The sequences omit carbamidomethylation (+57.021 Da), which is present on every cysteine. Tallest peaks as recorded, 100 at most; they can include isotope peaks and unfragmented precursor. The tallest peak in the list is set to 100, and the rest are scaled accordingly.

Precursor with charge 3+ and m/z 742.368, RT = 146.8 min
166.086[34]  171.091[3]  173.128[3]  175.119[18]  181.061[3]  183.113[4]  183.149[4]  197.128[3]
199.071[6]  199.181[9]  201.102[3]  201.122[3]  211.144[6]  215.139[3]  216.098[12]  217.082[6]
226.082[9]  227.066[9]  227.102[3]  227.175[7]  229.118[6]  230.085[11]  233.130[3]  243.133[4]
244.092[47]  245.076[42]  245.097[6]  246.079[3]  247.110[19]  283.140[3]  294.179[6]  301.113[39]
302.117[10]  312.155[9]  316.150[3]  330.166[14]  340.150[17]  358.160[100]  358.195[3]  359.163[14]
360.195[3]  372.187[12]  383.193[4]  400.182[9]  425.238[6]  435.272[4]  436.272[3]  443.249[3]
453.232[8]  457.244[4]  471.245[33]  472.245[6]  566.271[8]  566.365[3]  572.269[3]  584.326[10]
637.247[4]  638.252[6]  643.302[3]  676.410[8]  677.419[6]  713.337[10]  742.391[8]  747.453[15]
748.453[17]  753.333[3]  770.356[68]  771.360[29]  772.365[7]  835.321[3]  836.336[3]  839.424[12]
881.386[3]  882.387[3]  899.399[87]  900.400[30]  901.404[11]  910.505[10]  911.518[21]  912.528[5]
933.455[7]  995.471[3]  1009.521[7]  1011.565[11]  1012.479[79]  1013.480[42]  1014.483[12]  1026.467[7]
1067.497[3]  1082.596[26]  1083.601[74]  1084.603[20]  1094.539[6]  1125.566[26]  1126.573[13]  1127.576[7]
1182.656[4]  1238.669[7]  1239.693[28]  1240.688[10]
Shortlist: {"VM(ox)LPGQCHYLGLPVADYFK via the M+1 peak": "less likely, 30%", "other": "more likely than not, 70%"}
Assignments: b(2) 247.110, y(7) 839.424, y(9) 1009.521, y(2) 294.179, b(2)-CH4SO 183.113, b(4) 457.244, y(4) 572.269, b(3) 360.195, y(5) 643.302

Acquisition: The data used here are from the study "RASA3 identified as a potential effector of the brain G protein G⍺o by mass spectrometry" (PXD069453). The origin of the sample is Mus musculus. Recorded for this sample: material: whole brain lysate immunoprecipitate; treatment: anti-Gαo IP, GTPγS; dose: 100 µM nucleotide; extract: gel plug in-gel tryptic digest. For digestion, trypsin was used. For these measurements the instrument was Q Exactive Plus and fragmentation was done by HCD.